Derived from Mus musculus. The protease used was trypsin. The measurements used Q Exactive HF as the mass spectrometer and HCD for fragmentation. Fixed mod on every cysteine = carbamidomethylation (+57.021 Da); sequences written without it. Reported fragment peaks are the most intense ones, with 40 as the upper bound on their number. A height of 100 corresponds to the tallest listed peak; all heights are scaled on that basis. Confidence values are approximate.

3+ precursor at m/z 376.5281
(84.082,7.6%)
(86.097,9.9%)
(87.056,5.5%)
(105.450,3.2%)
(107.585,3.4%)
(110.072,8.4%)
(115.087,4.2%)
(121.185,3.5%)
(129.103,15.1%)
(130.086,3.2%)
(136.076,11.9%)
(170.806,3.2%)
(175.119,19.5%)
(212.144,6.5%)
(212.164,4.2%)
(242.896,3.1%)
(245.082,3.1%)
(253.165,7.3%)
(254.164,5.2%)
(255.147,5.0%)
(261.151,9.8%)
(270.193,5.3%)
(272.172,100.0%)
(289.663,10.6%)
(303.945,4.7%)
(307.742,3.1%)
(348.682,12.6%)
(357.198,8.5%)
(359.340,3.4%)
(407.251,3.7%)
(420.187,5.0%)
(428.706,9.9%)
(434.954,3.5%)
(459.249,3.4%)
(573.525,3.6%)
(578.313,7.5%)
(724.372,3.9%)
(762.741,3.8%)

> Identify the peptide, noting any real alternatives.
1) LRHNGYDPR [confident, 99%]

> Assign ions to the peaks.
86.10 -> Imm-L/I, 87.06 -> Imm-N, 110.07 -> Imm-H, 136.08 -> Imm-Y, 175.12 -> y1, 253.17 -> b2-NH3, 254.16 -> y2-H2O, 255.15 -> y2-NH3, 261.15 -> b4²⁺, 270.19 -> b2, 272.17 -> y2, 289.66 -> b5²⁺, 407.25 -> b3, 428.71 -> b7²⁺, 578.31 -> b5

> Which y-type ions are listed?
y1 and y2.

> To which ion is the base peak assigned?
It is y2 at m/z 272.172: the last 2 residues (PR), charge 1+.

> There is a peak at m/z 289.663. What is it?
The annotation at m/z 289.663 is b5²⁺, which stands for the first 5 residues (LRHNG), charge 2+.